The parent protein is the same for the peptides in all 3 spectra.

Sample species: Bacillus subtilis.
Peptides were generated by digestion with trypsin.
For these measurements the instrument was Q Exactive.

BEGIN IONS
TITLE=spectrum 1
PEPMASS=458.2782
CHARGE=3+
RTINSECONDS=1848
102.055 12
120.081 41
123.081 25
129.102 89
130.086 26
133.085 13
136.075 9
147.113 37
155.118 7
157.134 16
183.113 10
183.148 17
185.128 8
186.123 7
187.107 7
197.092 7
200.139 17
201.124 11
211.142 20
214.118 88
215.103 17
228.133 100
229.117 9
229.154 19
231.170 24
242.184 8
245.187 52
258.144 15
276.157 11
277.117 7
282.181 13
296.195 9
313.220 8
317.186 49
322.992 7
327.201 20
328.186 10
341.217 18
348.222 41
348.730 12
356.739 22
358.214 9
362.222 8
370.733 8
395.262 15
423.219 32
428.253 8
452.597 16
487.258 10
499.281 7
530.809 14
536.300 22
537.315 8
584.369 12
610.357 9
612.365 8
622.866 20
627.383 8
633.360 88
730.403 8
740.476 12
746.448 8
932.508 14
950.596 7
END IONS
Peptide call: KALKGELPLFEK
Conf.: almost certain
Peak identities: 102.055 is imm(E), 120.081 is imm(F), 129.102 is y1-18, 130.086 is y1-17, 147.113 is y1, 183.113 is b2-17, 200.139 is b2, 258.144 is y2-18, 276.157 is y2, 296.195 is b3-17, 313.220 is b3, 317.186 is y5^2, 358.214 is PLF internal, 362.222 is b7-17^2, 370.733 is b7^2, 423.219 is y3, 428.253 is LKGE internal, 452.597 is precursor-17^3, 487.258 is PLFE internal, 530.809 is y9^2, 536.300 is y4, 610.357 is b6-17, 622.866 is y11^2, 627.383 is b6, 633.360 is y5, 740.476 is b7, 746.448 is y6, 932.508 is y8, 950.596 is b9

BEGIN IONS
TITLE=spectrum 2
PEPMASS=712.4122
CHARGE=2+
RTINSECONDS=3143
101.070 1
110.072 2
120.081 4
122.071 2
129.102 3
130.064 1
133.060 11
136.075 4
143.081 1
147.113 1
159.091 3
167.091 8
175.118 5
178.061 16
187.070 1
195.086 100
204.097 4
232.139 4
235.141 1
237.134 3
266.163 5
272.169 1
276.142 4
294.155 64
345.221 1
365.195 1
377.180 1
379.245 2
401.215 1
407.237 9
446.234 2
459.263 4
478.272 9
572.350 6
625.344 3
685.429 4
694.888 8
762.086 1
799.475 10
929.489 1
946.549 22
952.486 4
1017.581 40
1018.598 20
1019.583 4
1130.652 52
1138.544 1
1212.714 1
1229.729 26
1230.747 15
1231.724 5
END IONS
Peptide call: GHVIAFNILNIGR
Conf.: almost certain
Peak identities: 110.072 is imm(H), 120.081 is imm(F), 167.091 is a2, 175.118 is y1, 195.086 is b2, 232.139 is y2, 237.134 is HV internal, 266.163 is a3, 276.142 is b3-18, 294.155 is b3, 345.221 is y3, 379.245 is a4, 407.237 is b4, 446.234 is IAFN internal, 459.263 is y4, 478.272 is b5, 572.350 is y5, 625.344 is b6, 685.429 is y6, 799.475 is y7, 946.549 is y8, 1017.581 is y9, 1130.652 is y10, 1212.714 is y11-17, 1229.729 is y11

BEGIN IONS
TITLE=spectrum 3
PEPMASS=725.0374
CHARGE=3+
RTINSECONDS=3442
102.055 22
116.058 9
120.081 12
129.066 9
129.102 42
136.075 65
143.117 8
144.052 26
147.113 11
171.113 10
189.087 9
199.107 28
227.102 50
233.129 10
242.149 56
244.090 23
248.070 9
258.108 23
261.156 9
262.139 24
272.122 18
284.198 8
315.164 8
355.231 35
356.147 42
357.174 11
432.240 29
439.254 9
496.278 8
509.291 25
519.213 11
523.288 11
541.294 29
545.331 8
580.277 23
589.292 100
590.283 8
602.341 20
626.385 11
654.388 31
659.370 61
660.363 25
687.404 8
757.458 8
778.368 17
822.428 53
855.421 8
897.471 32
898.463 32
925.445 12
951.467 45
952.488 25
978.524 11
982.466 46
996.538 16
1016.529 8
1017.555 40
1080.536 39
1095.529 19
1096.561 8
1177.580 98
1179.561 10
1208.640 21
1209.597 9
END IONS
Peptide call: AGELGLLGADVPEEYGGLGLDK
Conf.: almost certain
Peak identities: 102.055 is imm(E), 129.066 is b2, 129.102 is y1-18, 136.075 is imm(Y), 143.117 is LG-28 internal, 147.113 is y1, 171.113 is LG internal, 199.107 is PE-28 internal, 227.102 is PE internal, 242.149 is LGA internal, 258.108 is b3, 262.139 is y2, 284.198 is LGL internal, 355.231 is LLGA internal, 356.147 is PEE internal, 357.174 is GELG internal, 432.240 is y4, 523.288 is b6-18, 541.294 is b6, 545.331 is y5, 580.277 is y11-18^2, 589.292 is y11^2, 602.341 is y6, 626.385 is a7, 654.388 is b7, 659.370 is y7, 822.428 is y8, 897.471 is b10, 951.467 is y9, 978.524 is b11-18, 996.538 is b11, 1080.536 is y10, 1177.580 is y11

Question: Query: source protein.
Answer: Probable acyl-CoA dehydrogenase (fadE, O32176).

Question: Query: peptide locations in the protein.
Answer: AGELGLLGADVPEEYGGLGLDK (71-92), GHVIAFNILNIGR (254-266), KALKGELPLFEK (422-433).

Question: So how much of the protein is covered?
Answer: Coverage = 47/594 residues = 8%.